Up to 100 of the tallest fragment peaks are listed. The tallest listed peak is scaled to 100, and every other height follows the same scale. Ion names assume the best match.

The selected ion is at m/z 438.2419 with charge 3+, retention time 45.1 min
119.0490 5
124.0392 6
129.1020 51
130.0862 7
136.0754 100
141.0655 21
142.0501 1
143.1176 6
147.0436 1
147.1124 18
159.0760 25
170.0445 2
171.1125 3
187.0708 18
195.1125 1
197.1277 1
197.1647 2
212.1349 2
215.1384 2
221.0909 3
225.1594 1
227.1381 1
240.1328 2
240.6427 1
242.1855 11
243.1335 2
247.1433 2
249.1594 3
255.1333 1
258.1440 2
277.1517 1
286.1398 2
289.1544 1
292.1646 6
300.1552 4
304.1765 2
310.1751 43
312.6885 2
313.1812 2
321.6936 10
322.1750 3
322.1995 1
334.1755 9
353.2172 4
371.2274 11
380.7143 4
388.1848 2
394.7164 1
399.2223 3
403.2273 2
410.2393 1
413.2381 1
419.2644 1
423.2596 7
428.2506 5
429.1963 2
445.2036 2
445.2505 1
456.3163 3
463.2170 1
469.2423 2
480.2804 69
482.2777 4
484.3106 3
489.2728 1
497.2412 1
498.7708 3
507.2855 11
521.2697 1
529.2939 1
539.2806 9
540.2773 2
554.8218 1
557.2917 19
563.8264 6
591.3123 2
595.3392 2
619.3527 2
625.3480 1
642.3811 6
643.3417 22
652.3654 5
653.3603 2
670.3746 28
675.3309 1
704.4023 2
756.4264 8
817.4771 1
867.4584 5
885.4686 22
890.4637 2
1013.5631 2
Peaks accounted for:
y(1) +K	147.1124
y(2) +Y	310.1751
y(3) +L	423.2596
y(3)^2+	212.1349
y(4) +G	480.2804
y(4)^2+	240.6427
y(5) +Y	643.3417
y(5)^2+	322.1750
y(6) +L	756.4264
y(7) +E	885.4686
y(8) +K	1013.5631
y(8)^2+	507.2855
y(9)^2+ +L	563.8264
b(2) +GE	187.0708
b(3) +L	300.1552
b(4) +K	428.2506
b(5) +E	557.2917
b(6) +L	670.3746
b(8) +YG	890.4637
y(1)-H2O	129.1020
y(1)-NH3	130.0862
y(2)-H2O	292.1646
y(7)-H2O	867.4584
y(8)-NH3^2+	498.7708
y(9)-H2O^2+	554.8218
b(4)-H2O	410.2393
b(5)-H2O	539.2806
b(6)-H2O	652.3654
a(2)	159.0760
a(5)	529.2939
a(6)	642.3811
int(GL-CO)	143.1176
int(GL)	171.1125
int(EL-CO)	215.1384
int(YG)	221.0909
int(KE-H2O)	240.1328
int(LK)	242.1855
int(EL)	243.1335
int(LY-CO)	249.1594
int(KE)	258.1440
int(LY)	277.1517
int(LYG)	334.1755
int(ELK-H2O)	353.2172
int(ELK)	371.2274
int(ELYG)	463.2170
int(LKEL)	484.3106
int(YGLY)	497.2412
Imm-Y	136.0754
Putative peptide: GELKELYGLYK
Confidence: 99%
Not ruled out: nothing close
Molecular formula: C62H97N13O18
Monoisotopic mass: 1311.7075 Da
Explained intensity: 84%
Backbone bonds with an ion: 9 of 10
Protein match: Acyl-CoA-binding domain-containing protein 7 (ACBD7, Q8N6N7)
Organism: Homo sapiens
Measured neutral mass: 1311.704 Da

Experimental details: The origin of the sample is Homo sapiens. These are HCD spectra.